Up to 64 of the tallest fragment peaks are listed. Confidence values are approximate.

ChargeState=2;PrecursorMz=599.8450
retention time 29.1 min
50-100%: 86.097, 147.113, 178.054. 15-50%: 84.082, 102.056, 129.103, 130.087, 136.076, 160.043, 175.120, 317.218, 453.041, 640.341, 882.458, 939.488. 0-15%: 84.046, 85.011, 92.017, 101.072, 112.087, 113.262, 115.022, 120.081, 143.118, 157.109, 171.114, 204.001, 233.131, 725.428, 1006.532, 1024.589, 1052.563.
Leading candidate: RPLESGIEGLK
Probability: 90%
Modifications: none
Mass error: +3.1 ppm
Matched intensity: 64%
Cleavages seen: 4 of 10
From protein: Transcription initiation factor TFIID subunit 4B (TAF4B, Q92750)
Taxon: Homo sapiens
Precursor neutral mass: 1197.675 Da
Residues whose order the peaks leave open: R1-G6, I7-E8
Interpreted peaks:
* 86.097 = immonium L/I
* 147.113 = y1+
* 84.082 = immonium K-NH3
* 129.103 = y1-H2O+
* 130.087 = y1-NH3+
* 939.488 = b9+
* 882.458 = b8+
* 317.218 = y3+
* 102.056 = immonium E
* 640.341 = b6+
* 1052.563 = b10+
* 84.046 = immonium E-H2O
* 112.087 = immonium R-NH3
* 143.118 = GI-CO internal
* 171.114 = GI internal

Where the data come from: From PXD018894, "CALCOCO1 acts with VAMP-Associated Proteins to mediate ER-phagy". The specimen is from Homo sapiens. Recorded for this sample: strain: Flp-In T-REx HEK293; material: cell lysate; genotype: stable expression of EGFP-CALCOCO1; treatment: bait: EGFP-CALCOCO1; extract: GFP immunoprecipitate. The protease used was trypsin. For these measurements the instrument was Q Exactive and fragmentation was done by HCD.